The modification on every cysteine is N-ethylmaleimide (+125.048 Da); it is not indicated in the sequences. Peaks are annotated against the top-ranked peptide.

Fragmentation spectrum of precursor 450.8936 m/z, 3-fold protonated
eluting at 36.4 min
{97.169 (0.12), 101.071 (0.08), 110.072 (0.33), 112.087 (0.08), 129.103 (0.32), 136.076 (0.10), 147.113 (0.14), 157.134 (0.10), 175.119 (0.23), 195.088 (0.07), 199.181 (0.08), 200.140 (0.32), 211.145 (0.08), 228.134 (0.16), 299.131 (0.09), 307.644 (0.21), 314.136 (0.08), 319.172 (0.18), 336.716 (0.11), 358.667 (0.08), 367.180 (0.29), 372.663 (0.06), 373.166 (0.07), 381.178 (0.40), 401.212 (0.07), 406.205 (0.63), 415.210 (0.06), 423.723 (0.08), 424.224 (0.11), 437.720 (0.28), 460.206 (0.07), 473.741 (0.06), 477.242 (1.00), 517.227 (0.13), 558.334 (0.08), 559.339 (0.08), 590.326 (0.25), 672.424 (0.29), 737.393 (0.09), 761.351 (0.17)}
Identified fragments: 175.119 y1 +R | 319.172 y3 +GS | 406.205 y4 +S | 477.242 y5 +A | 590.326 y6 +L | 737.393 y7 +F | 195.088 b2 +GH | 460.206 b4 +HQ | 517.227 b5 +G | 307.644 b6(2+) +P | 761.351 b7 +F | 381.178 b7(2+) | 437.720 b8(2+) +L | 314.136 b3-H2O | 299.131 b6-NH3(2+) | 372.663 b7-NH3(2+) | 101.071 immonium Q | 110.072 immonium H | 112.087 immonium R-NH3
Sequence: GHHQGPFLASGSR
Reliability: firm
Precursor mass error: +0.1 ppm | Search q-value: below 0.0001 | Observed mass: 1349.659 Da | Order not shown by the fragments: G1-H2, H3-Q4, G11-S12

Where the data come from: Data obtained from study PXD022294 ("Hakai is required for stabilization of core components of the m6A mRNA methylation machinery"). Material from Drosophila melanogaster was analysed. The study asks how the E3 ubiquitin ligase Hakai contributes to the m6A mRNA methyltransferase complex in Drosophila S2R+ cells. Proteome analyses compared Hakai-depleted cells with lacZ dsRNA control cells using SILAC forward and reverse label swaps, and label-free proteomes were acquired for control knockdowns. Recorded for this sample: strain: S2R+; material: cells; genotype: control knockdown (lacZ dsRNA). Proteolysis: trypsin. Peptides were fragmented with HCD and the spectra were recorded on Q Exactive Plus.